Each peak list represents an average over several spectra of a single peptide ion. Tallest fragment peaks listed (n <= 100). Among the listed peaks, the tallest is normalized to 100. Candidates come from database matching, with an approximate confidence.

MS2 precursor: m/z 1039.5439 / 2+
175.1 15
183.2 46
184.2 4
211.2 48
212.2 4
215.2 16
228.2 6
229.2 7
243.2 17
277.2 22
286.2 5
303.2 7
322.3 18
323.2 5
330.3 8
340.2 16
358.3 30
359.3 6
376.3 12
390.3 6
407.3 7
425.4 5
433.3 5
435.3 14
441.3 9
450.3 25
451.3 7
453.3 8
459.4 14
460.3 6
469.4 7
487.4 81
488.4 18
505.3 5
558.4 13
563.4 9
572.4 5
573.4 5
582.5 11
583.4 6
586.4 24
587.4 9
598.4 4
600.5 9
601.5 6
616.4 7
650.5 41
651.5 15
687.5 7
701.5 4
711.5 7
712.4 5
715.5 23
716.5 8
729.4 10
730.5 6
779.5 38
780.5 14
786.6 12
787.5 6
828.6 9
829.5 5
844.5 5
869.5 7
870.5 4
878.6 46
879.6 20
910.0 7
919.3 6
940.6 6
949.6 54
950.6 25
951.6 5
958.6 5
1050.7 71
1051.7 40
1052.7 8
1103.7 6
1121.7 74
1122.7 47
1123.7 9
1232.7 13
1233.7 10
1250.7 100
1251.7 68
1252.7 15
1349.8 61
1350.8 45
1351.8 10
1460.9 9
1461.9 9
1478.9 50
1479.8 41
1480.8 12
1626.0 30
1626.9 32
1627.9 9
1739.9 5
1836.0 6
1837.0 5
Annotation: y11+ (1250.7), y10+ (1121.7), y9+ (1050.7), y11+ isotope (1251.7), y12+ (1349.8), y8+ (949.6), y13+ (1478.9), y10+ isotope (1122.7), y7+ (878.6), y12+ isotope (1350.8), y5+ (650.5), y13+ isotope (1479.8), y9+ isotope (1051.7), y6+ (779.5), y14+ isotope (1626.9), y14+ (1626.0), y8+ isotope (950.6), y3+ (450.3), y7+ isotope (879.6), b3-H2O+ (322.3), b2+ (243.2), b3+ (340.2), a2+ (215.2), y1+ (175.1), y5+ isotope (651.5), b4-H2O+ (435.3), y6+ isotope (780.5), y11-H2O+ (1232.7), b5-H2O+ (582.5), b6+ (729.4), y13-H2O+ (1460.9), b7+ (828.6), b5+ (600.5), y4+ (563.4), b4+ (453.3), y2+ (303.2), b6-H2O+ (711.5), y3+ isotope (451.3), b6+ isotope (730.5), y10-H2O+ (1103.7), y16+ (1836.0), y16+ isotope (1837.0), b7+ isotope (829.5), y2-NH3+ (286.2), a4+ (425.4), y3-NH3+ (433.3), a5+ (572.4), a6+ (701.5)
Likeliest peptide: ELPLFEVEATAVESIFQR
ID confidence: 0.99
Theoretical neutral mass: 2077.0732 Da
Backbone bonds with an ion: 16 of 17

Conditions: Derived from Zea mays. Fragmentation | HCD. Fragments were measured at unit resolution, so match them within 0.5 m/z.